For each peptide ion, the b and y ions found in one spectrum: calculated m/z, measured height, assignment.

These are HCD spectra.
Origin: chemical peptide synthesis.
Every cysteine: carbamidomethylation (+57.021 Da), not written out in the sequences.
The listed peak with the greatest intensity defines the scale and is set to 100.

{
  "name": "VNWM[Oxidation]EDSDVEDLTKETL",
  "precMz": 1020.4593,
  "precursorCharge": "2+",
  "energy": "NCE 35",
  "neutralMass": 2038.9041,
  "mz": [132.102, 214.119, 233.150, 362.192, 400.198, 490.287, 547.233, 591.335, 676.276, 704.419, 819.446, 878.335, 948.488, 1047.557, 1162.584, 1249.616, 1364.643, 1493.685, 1640.721],
  "I": [19, 100, 22, 5, 65, 85, 23, 53, 6, 25, 16, 5, 19, 15, 8, 13, 17, 21, 10],
  "ann": ["y1", "b2", "y2", "y3", "b3", "y4", "b4", "y5", "b5", "y6", "y7", "b7", "y8", "y9", "y10", "y11", "y12", "y13", "y14"]
}

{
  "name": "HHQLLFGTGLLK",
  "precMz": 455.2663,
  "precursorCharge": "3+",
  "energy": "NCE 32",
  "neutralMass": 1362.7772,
  "mz": [147.113, 202.095, 258.638, 260.197, 266.179, 275.125, 315.180, 368.224, 373.281, 388.714, 403.184, 417.224, 430.302, 516.268, 531.350, 588.372, 629.352, 735.440, 848.524],
  "I": [16, 26, 40, 31, 1, 70, 6, 4, 6, 1, 69, 1, 17, 100, 15, 59, 23, 57, 6],
  "ann": ["y1", "b3(2+)", "b4(2+)", "y2", "y5(2+)", "b2", "b5(2+)", "y7(2+)", "y3", "b6(2+)", "b3", "b7(2+)", "y4", "b4", "y5", "y6", "b5", "y7", "y8"]
}

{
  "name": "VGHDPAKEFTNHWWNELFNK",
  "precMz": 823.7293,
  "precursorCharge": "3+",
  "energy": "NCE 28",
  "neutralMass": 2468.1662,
  "mz": [147.113, 261.156, 294.156, 408.224, 409.183, 521.308, 637.309, 667.318, 760.357, 764.394, 818.389, 950.473, 974.940, 982.476, 1031.002, 1031.482, 1088.516, 1136.552],
  "I": [18, 29, 35, 18, 65, 6, 12, 18, 29, 12, 76, 29, 18, 12, 35, 100, 12, 24],
  "ann": ["y1", "y2", "b3", "y3", "b4", "y4", "y9(2+)", "b12(2+)", "b13(2+)", "y6", "y12(2+)", "y7", "b16(2+)", "y15(2+)", "y16(2+)", "b17(2+)", "y17(2+)", "y8"]
}

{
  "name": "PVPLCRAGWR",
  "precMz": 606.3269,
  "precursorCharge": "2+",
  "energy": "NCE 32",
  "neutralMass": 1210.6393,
  "mz": [175.119, 197.128, 361.198, 403.198, 418.220, 489.257, 508.266, 557.801, 723.397, 851.456, 918.473, 1015.525, 1037.535],
  "I": [23, 25, 1, 2, 3, 7, 100, 14, 3, 2, 2, 18, 9],
  "ann": ["y1", "b2", "y2", "y6(2+)", "y3", "y4", "y8(2+)", "y9(2+)", "b6", "b8", "y7", "y8", "b9"]
}

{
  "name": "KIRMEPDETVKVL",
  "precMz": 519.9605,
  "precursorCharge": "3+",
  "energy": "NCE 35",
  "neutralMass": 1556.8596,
  "mz": [132.102, 231.170, 329.689, 359.265, 378.215, 398.287, 435.729, 450.755, 458.334, 500.250, 550.774, 559.381, 600.308, 658.370, 658.848, 664.356, 688.424, 713.890, 715.390, 803.451, 870.450, 900.504, 999.493, 1100.541, 1199.609],
  "I": [68, 74, 37, 47, 26, 11, 74, 21, 16, 42, 100, 16, 53, 84, 5, 26, 16, 16, 11, 11, 32, 5, 16, 21, 37],
  "ann": ["y1", "y2", "b5(2+)", "y3", "b6(2+)", "b3", "b7(2+)", "y8(2+)", "y4", "b8(2+)", "b9(2+)", "y5", "b10(2+)", "b5", "y11(2+)", "b11(2+)", "y6", "b12(2+)", "y12(2+)", "y7", "b7", "y8", "b8", "b9", "b10"]
}

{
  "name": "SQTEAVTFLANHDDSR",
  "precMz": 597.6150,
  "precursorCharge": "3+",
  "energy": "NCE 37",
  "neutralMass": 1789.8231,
  "mz": [175.119, 216.098, 262.151, 315.136, 317.146, 377.178, 407.676, 464.218, 492.205, 537.752, 588.276, 629.264, 673.328, 743.307, 814.344, 927.428, 1074.496, 1175.544, 1274.612, 1345.650],
  "I": [32, 66, 100, 7, 10, 22, 7, 15, 16, 14, 17, 27, 7, 35, 78, 49, 39, 43, 6, 6],
  "ann": ["y1", "b2", "y2", "y5(2+)", "b3", "y3", "y7(2+)", "y8(2+)", "y4", "y9(2+)", "y10(2+)", "y5", "y12(2+)", "y6", "y7", "y8", "y9", "y10", "y11", "y12"]
}

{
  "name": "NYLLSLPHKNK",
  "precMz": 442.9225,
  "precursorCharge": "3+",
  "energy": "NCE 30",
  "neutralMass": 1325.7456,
  "mz": [147.113, 261.156, 263.658, 278.114, 312.185, 368.727, 389.251, 391.198, 412.243, 468.785, 525.327, 526.310, 606.859, 623.362, 736.446, 823.478, 936.562],
  "I": [14, 12, 3, 21, 35, 12, 18, 13, 35, 88, 30, 16, 6, 100, 10, 56, 15],
  "ann": ["y1", "y2", "y4(2+)", "b2", "y5(2+)", "y6(2+)", "y3", "b3", "y7(2+)", "y8(2+)", "y9(2+)", "y4", "y10(2+)", "y5", "y6", "y7", "y8"]
}

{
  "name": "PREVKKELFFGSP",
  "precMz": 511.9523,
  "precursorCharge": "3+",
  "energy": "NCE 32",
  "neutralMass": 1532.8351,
  "mz": [116.071, 203.103, 254.161, 369.735, 383.204, 434.256, 482.272, 490.798, 564.332, 576.327, 610.367, 637.866, 666.377, 709.893, 738.462],
  "I": [100, 13, 3, 3, 3, 4, 7, 5, 13, 2, 8, 12, 16, 37, 1],
  "ann": ["y1", "y2", "b2", "b6(2+)", "b3", "b7(2+)", "b4", "b8(2+)", "b9(2+)", "y10(2+)", "b5", "b10(2+)", "b11(2+)", "b12(2+)", "b6"]
}

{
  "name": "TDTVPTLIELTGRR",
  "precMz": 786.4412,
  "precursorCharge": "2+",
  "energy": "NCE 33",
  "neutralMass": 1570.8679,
  "mz": [175.119, 217.082, 318.130, 388.242, 417.198, 489.289, 578.346, 602.373, 627.880, 678.404, 731.416, 735.917, 844.500, 957.584, 1058.632, 1155.684, 1397.763],
  "I": [17, 14, 38, 1, 5, 1, 76, 6, 9, 100, 4, 4, 5, 3, 3, 37, 4],
  "ann": ["y1", "b2", "b3", "y3", "b4", "y4", "y10(2+)", "y5", "y11(2+)", "y12(2+)", "y6", "y13(2+)", "y7", "y8", "y9", "y10", "b13"]
}

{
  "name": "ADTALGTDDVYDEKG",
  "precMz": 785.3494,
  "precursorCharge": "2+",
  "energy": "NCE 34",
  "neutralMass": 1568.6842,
  "mz": [187.071, 204.134, 288.119, 333.177, 359.156, 448.204, 472.240, 611.267, 710.336, 825.362, 940.389, 1041.437, 1098.459, 1211.543, 1282.580],
  "I": [38, 41, 100, 32, 43, 37, 14, 51, 17, 17, 14, 17, 91, 34, 8],
  "ann": ["b2", "y2", "b3", "y3", "b4", "y4", "b5", "y5", "y6", "y7", "y8", "y9", "y10", "y11", "y12"]
}

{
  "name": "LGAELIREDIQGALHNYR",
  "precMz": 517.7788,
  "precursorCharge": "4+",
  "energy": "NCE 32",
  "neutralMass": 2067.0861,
  "mz": [171.113, 175.119, 242.150, 295.146, 338.182, 351.688, 371.193, 387.206, 415.717, 452.225, 479.746, 484.277, 491.252, 499.269, 528.946, 536.288, 566.641, 589.284, 609.655, 633.334, 648.351, 652.341, 658.323, 702.368, 736.374, 773.405, 792.916, 830.427, 849.458, 913.979, 958.485, 997.531, 1071.569, 1238.674, 1366.733],
  "I": [27, 5, 6, 26, 4, 13, 7, 6, 14, 21, 5, 2, 2, 4, 6, 7, 16, 46, 21, 37, 1, 100, 2, 24, 5, 9, 15, 47, 16, 11, 11, 18, 2, 1, 4],
  "ann": ["b2", "y1", "b3", "y4(2+)", "y2", "y5(2+)", "b4", "y6(2+)", "y7(2+)", "y3", "y8(2+)", "b5", "y12(3+)", "b9(2+)", "y13(3+)", "y9(2+)", "y14(3+)", "y4", "y15(3+)", "y16(3+)", "b12(2+)", "y17(3+)", "y11(2+)", "y5", "y12(2+)", "y6", "y13(2+)", "y7", "y14(2+)", "y15(2+)", "y8", "b9", "y9", "b11", "b13"]
}

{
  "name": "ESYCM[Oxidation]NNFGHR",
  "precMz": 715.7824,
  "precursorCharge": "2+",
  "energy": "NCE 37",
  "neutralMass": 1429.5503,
  "mz": [175.119, 217.082, 312.178, 369.199, 516.268, 526.213, 630.311, 744.354, 891.389, 1051.420],
  "I": [100, 18, 34, 71, 54, 8, 51, 83, 27, 15],
  "ann": ["y1", "b2", "y2", "y3", "y4", "y8(2+)", "y5", "y6", "y7", "y8"]
}

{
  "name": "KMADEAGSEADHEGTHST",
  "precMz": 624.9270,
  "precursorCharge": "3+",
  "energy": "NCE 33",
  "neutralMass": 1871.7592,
  "mz": [104.052, 120.066, 207.098, 260.143, 331.180, 344.156, 384.667, 442.181, 445.204, 446.207, 477.699, 502.226, 575.249, 614.247, 621.756, 631.268, 646.286, 649.766, 686.278, 703.308, 714.287, 714.788, 765.312, 768.327, 771.801, 790.340, 807.319, 833.842, 872.839, 883.354, 919.383, 954.391, 1083.434, 1105.447, 1170.466, 1227.487],
  "I": [17, 43, 65, 30, 22, 35, 48, 17, 13, 30, 39, 61, 22, 57, 26, 43, 22, 43, 35, 22, 26, 57, 100, 52, 61, 17, 100, 26, 83, 43, 39, 52, 17, 35, 22, 39],
  "ann": ["immonium M", "y1", "y2", "b2", "b3", "y3", "y7(2+)", "y8(2+)", "y4", "b4", "y9(2+)", "y5", "b5", "y12(2+)", "b12(2+)", "y6", "b6", "y13(2+)", "b13(2+)", "b7", "y14(2+)", "b14(2+)", "b15(2+)", "y7", "y15(2+)", "b8", "y16(2+)", "b16(2+)", "y17(2+)", "y8", "b9", "y9", "y10", "b11", "y11", "y12"]
}